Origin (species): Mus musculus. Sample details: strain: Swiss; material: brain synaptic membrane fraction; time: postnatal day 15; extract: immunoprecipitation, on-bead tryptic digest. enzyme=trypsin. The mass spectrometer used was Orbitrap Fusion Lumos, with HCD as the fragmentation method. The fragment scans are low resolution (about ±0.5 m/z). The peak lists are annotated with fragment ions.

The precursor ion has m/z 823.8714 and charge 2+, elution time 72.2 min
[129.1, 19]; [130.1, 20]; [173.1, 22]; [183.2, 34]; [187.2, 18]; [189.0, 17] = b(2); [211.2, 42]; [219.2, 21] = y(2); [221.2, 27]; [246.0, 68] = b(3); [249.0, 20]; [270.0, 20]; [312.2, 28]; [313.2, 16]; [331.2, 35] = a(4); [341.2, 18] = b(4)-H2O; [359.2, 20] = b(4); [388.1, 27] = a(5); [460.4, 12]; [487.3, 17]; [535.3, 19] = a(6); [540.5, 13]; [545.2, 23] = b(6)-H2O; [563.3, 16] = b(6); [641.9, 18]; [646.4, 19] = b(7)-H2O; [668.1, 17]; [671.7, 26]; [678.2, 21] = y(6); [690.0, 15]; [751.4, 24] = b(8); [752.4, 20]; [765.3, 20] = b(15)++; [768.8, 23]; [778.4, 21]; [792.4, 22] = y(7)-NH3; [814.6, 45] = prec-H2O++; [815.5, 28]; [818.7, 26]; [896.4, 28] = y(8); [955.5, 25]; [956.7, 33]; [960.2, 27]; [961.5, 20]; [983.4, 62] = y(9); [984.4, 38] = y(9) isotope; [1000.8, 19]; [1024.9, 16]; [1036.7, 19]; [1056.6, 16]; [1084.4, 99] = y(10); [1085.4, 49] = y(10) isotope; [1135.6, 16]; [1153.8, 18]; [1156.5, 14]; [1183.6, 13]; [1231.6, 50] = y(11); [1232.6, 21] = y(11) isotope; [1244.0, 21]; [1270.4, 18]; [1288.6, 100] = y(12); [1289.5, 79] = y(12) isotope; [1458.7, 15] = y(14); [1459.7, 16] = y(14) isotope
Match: GMGLGFTSSMRGMDTV
Chance of being right: 0.99
Mods: none
Molecular formula: C67H111N19O23S3
Calculated mass: 1645.7262 Da
Mass error: +1.2 ppm
Bond coverage: 10 of 15
Organism: Mus musculus
Residues whose order the peaks leave open: G1-M2, S9-M10, R11-D14